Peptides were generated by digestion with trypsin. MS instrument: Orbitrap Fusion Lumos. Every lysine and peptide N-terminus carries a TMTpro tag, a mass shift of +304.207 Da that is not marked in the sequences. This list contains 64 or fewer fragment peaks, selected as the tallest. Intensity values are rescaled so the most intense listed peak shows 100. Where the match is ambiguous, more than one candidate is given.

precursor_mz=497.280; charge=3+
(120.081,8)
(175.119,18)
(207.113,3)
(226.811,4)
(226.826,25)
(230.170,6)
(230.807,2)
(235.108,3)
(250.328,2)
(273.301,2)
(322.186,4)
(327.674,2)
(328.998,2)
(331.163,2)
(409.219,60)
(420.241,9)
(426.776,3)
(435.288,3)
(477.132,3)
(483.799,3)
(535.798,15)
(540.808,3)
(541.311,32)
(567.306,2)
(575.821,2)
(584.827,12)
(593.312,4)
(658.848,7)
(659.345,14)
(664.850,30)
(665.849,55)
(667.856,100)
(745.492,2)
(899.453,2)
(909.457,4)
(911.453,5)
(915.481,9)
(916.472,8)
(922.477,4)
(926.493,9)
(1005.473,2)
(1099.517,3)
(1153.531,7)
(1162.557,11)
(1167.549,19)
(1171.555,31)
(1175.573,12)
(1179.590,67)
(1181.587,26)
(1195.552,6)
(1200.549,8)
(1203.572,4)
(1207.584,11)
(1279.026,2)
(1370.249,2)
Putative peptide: DKNDSFR
Conf.: 99%
Molecular formula: C52[13C]14H106N14[15N]4O20; Backbone bonds with an ion: 6 of 6; Residues the ladder does not order: none
Fragment matches: 120.08 is imm(F); 175.12 is y1+; 322.19 is y2+; 409.22 is y3+; 420.24 is b1+; 426.78 is b2++; 483.80 is b3++; 535.80 is y6++; 541.31 is b4++; 575.82 is b5-H2O++; 584.83 is b5++